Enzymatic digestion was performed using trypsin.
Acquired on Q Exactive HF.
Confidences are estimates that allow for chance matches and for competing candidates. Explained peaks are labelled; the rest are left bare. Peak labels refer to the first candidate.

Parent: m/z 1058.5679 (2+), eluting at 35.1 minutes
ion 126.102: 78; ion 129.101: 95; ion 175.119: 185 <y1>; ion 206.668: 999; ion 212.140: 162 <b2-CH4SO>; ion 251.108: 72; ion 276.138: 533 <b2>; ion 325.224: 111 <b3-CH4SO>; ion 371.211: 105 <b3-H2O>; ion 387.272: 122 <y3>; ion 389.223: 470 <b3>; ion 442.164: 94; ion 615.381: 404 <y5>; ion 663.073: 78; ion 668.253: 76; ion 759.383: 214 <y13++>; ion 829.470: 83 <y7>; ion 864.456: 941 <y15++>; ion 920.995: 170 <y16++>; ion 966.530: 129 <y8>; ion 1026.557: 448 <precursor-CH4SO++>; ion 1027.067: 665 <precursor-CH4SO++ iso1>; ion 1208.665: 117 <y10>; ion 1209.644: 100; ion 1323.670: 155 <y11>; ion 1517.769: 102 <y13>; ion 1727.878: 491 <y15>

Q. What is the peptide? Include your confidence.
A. M(ox)KLPLGHDLEHVDVELVR
Confidence in the match: firm

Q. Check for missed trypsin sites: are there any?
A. 1 skipped, after K2.

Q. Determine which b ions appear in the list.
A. b2 and b3.